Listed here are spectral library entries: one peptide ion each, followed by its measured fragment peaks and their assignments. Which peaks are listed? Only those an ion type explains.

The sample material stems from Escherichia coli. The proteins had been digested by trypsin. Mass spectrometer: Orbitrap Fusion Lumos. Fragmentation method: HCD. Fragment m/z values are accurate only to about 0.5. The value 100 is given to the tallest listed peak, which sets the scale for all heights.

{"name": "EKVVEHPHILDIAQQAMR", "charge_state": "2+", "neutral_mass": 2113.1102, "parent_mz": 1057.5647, "mz_array": [175.2, 240.1, 258.2, 339.3, 357.3, 438.4, 439.3, 456.3, 694.4, 722.4, 723.4, 799.4, 817.5, 818.5, 932.6, 956.5, 1045.6, 1046.6, 1158.7, 1159.6, 1295.8, 1296.9, 1392.8, 1393.8, 1394.8], "intensity_array": [67.7, 32.1, 19.2, 22.3, 26.9, 16.4, 46.6, 30.3, 32.3, 40.7, 17.1, 13.7, 54.8, 25.5, 28.0, 14.1, 39.5, 25.0, 28.7, 16.5, 23.6, 16.8, 99.1, 100.0, 28.0], "assignment": ["y1", "b2-H2O", "b2", "b3-H2O", "b3", "b4-H2O", "b4-NH3", "b4", "a6", "b6", "b6 M+1", "y7-H2O", "y7", "y7 M+1", "y8", "b8", "y9", "y9 M+1", "y10", "y10 M+1", "y11", "y11 M+1", "y12 or b12-H2O", "b12-NH3", "b12-NH3 M+1"]}
Probability correct: 0.99

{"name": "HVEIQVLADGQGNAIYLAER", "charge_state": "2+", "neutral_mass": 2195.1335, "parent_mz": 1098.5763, "mz_array": [136.1, 175.1, 209.2, 237.2, 348.2, 366.1, 451.2, 479.3, 589.3, 607.3, 651.4, 689.4, 706.5, 1191.7, 1192.7, 1377.8, 1490.8], "intensity_array": [72.0, 93.8, 100.0, 80.1, 77.8, 61.5, 20.2, 32.2, 29.4, 39.8, 25.5, 28.9, 25.9, 43.9, 37.9, 25.0, 25.3], "assignment": ["imm Y", "y1", "a2", "b2", "b3-H2O", "b3", "a4", "b4", "b5-H2O", "b5", "y5", "b6-NH3", "b6", "y11", "y11 M+1", "y13", "y14"]}
Probability correct: 0.99